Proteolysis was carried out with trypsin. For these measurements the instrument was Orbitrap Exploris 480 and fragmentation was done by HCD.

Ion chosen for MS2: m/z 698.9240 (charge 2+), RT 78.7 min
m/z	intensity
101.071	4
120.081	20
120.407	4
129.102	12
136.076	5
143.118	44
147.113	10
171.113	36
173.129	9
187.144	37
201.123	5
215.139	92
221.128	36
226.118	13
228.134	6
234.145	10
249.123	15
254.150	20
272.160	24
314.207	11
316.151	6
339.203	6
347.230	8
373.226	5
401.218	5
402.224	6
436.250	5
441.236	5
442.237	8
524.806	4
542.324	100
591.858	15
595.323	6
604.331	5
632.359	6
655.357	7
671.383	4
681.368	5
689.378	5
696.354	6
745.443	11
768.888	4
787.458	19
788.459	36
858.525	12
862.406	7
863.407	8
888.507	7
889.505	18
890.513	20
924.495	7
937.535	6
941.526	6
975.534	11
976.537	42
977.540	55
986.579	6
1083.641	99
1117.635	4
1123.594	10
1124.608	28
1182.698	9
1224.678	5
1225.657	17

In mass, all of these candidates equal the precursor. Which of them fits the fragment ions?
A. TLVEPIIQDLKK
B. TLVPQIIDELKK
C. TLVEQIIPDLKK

Best fit: B
b and y ions matched to peaks: 7 for A, 12 for B and 7 for C.

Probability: 99%
Fragment ions:
147.113	y1
632.359	y5
745.443	y6
373.226	y6²⁺
858.525	y7
986.579	y8
1083.641	y9
542.324	y9²⁺
1182.698	y10
591.858	y10²⁺
215.139	b2
314.207	b3
129.102	y1-H2O
187.144	a2
339.203	int PQI
696.354	int PQIIDE
101.071	Imm-Q